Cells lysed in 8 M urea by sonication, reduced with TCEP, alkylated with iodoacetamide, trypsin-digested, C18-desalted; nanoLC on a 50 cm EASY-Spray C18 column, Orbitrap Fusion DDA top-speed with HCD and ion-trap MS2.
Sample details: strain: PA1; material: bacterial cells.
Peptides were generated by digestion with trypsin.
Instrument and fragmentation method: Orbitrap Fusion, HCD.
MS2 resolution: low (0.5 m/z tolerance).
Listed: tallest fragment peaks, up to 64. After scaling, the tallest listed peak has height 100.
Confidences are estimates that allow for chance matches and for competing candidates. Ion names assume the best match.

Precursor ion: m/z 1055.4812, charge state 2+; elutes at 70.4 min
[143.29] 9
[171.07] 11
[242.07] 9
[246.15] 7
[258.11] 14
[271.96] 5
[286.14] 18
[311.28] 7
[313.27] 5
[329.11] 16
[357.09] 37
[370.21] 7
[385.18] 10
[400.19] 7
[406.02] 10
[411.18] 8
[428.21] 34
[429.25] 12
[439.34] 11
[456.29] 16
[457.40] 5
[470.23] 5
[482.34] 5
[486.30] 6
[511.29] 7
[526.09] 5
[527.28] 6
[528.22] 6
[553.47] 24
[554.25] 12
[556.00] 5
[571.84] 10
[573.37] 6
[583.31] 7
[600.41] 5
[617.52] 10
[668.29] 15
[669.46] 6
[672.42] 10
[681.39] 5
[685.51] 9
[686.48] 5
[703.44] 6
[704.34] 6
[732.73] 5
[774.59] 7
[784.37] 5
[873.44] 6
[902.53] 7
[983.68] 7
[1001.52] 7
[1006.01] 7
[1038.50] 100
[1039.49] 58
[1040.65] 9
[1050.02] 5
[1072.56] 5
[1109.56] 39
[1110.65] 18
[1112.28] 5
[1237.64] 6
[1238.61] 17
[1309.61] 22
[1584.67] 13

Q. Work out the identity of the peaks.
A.
| m/z | ion |
|---|---|
| 246.15 | y2 |
| 406.02 | y3 |
| 553.47 | y4 |
| 668.29 | y5 |
| 1038.50 | y8 |
| 1109.56 | y9 |
| 1237.64 | y10 |
| 1006.01 | y19 2+ |
| 171.07 | b2 |
| 385.18 | b4 |
| 456.29 | b5 |
| 527.28 | b6 |
| 873.44 | b10 |
| 1001.52 | b11 |
| 1072.56 | b12 |
| 784.37 | b9-H2O |
| 983.68 | b11-H2O |
| 143.29 | a2 |
| 242.07 | a3 |
| 357.09 | a4 |
| 428.21 | a5 |
| 774.59 | a9 |
| 457.40 | b5 iso1 |
| 669.46 | y5 iso1 |
| 1039.49 | y8 iso1 |
| 1110.65 | y9 iso1 |

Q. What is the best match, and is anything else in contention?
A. VAVDAAGSMAQAPC(cam)IDFC(cam)AR
ID confidence: very high, 99%

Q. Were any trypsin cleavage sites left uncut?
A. None were missed.

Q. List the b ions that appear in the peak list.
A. b2, b4, b5, b6, b10, b11 and b12.

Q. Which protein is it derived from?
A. Hopanoid biosynthesis associated radical SAM protein HpnJ (hpnJ, A0A1S1P5S0), residues 107 to 126.